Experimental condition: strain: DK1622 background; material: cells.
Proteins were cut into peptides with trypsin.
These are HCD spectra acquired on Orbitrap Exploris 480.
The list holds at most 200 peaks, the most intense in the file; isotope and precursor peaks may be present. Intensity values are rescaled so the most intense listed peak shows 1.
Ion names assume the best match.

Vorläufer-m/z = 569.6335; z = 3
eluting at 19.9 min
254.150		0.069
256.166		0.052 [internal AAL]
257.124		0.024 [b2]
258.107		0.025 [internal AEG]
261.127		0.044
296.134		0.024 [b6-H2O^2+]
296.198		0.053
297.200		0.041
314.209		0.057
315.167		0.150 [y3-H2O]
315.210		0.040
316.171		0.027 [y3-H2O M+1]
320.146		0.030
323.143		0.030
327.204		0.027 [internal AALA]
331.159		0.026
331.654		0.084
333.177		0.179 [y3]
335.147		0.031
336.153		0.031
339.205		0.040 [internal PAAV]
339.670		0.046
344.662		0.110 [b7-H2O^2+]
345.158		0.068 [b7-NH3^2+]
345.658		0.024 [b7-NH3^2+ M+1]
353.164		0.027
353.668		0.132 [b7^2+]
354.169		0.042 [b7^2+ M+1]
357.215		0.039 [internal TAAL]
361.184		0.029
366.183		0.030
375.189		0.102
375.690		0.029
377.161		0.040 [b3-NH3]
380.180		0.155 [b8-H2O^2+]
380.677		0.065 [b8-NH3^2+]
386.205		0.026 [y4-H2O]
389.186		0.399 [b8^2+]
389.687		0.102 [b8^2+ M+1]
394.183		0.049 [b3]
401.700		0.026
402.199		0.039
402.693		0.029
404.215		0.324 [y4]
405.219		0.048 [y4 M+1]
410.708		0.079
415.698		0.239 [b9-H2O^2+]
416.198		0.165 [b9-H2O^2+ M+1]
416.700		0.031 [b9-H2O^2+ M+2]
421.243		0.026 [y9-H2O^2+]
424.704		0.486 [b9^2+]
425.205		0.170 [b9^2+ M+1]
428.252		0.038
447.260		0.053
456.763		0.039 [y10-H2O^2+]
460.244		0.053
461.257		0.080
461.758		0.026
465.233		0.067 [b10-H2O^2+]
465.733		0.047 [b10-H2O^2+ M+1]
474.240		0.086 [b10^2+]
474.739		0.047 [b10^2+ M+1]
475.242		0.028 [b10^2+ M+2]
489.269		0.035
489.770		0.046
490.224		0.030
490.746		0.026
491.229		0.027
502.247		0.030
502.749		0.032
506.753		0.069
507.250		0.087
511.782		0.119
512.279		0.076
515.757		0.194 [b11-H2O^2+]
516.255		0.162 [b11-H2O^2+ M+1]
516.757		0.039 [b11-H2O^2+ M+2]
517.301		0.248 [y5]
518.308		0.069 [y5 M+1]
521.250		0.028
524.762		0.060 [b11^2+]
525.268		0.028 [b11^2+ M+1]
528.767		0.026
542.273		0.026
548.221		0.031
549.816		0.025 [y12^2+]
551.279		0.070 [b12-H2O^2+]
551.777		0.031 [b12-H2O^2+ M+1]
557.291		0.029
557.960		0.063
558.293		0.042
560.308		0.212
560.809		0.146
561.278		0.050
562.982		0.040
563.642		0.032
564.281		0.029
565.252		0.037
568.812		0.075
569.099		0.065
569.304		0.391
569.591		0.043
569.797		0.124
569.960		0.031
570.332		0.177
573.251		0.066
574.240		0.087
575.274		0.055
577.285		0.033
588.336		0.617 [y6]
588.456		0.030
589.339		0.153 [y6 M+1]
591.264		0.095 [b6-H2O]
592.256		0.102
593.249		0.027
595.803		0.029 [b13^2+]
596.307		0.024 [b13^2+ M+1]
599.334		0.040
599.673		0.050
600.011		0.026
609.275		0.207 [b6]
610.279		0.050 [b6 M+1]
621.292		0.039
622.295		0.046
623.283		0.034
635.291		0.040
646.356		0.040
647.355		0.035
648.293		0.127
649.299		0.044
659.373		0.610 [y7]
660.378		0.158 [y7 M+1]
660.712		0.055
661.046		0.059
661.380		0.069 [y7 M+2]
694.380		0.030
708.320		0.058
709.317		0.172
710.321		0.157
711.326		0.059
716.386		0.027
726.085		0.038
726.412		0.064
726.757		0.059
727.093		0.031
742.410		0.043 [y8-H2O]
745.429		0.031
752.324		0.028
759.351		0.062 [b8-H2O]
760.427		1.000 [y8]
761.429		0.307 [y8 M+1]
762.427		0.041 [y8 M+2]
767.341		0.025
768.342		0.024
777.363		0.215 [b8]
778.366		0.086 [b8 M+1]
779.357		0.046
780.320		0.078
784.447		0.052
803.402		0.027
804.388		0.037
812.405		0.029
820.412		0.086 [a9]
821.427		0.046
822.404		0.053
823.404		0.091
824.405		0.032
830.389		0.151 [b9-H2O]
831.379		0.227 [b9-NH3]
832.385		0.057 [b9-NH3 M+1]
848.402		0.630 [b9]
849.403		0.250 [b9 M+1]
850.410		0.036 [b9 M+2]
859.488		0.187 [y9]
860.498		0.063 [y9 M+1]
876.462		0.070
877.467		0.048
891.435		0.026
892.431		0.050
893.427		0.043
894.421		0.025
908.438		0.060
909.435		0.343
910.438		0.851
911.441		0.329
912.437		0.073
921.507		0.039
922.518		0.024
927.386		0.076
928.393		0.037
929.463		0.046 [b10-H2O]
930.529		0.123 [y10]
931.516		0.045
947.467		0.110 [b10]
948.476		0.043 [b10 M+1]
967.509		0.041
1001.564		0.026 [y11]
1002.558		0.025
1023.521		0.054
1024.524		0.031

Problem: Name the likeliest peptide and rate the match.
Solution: QQHGGTPAAVTAALAEGK, 99%

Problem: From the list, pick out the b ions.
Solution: b2, b3, b6, b7, b8, b9, b10, b11 and b13.

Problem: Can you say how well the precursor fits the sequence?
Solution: The mass error is +2.3 ppm, as the calculated m/z is 569.6322.

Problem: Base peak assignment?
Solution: The ion y8 gives the peak at m/z 760.427; it corresponds to the last 8 residues (TAALAEGK), charge 1+.

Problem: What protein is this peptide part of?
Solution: Uncharacterized protein (MXAN_3767, Q1D5X4), residues 116 to 133.